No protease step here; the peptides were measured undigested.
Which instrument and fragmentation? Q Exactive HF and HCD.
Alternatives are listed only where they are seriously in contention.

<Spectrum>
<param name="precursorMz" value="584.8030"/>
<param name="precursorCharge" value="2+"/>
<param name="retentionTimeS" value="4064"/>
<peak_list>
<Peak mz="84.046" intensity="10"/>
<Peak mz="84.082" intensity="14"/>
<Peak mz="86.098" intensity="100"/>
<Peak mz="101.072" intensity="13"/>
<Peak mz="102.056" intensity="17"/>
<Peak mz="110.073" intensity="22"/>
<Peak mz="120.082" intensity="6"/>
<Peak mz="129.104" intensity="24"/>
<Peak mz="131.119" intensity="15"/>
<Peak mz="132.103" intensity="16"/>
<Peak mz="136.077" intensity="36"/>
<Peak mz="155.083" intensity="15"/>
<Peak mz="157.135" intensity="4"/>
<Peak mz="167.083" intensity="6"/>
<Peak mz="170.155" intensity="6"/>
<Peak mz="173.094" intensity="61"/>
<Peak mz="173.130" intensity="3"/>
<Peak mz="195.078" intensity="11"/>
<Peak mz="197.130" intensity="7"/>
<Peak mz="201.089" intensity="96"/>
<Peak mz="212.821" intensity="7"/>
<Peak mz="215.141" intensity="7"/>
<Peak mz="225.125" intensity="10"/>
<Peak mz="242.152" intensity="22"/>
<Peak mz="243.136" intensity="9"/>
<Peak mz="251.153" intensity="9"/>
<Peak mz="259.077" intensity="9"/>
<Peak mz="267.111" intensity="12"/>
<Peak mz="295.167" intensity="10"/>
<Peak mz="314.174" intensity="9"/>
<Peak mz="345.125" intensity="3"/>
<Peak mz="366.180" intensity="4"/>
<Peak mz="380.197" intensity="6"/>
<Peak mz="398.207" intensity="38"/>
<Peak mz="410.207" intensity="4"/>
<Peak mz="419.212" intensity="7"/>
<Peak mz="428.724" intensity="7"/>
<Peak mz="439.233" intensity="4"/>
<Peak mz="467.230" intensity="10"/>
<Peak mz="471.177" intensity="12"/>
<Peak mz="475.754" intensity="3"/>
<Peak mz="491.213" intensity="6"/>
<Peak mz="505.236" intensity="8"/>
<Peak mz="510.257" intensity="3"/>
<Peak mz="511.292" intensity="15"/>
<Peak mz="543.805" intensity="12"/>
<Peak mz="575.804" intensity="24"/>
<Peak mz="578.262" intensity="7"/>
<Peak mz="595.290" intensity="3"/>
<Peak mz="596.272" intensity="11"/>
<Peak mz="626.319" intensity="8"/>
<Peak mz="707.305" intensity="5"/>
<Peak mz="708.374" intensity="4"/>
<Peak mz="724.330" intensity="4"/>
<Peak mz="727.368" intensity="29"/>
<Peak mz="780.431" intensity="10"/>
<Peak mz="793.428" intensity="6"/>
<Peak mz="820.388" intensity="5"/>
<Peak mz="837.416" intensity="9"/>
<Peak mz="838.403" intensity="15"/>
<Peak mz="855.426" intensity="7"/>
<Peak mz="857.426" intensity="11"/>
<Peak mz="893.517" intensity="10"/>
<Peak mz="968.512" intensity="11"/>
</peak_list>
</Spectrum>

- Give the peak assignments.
  132.103 is y1, 398.207 is y3, 511.292 is y4, 626.319 is y5, 727.368 is y6, 855.426 is y7, 968.512 is y8, 201.089 is b2, 314.174 is b3, 243.136 is y2-H2O, 380.197 is y3-H2O, 837.416 is y7-H2O, 838.403 is y7-NH3, 419.212 is y7-H2O++, 475.754 is y8-H2O++, 173.094 is a2, 242.152 is internal LQ, 251.153 is internal IH, 267.111 is internal HE, 366.180 is internal DIH, 467.230 is internal TDIH, 84.046 is imm E-H2O, 86.098 is imm L/I, 101.072 is imm Q, 102.056 is imm E, 110.073 is imm H

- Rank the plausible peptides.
  1. AELQTDIHEL - 99%

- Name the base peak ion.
  It is imm L/I at m/z 86.098: the immonium ion of leucine or isoleucine.

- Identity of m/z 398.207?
  The ion observed at m/z 398.207 is y3. It represents the last 3 residues (HEL), charge 1+.

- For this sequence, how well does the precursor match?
  Computed m/z 584.7959, giving +12.2 ppm error.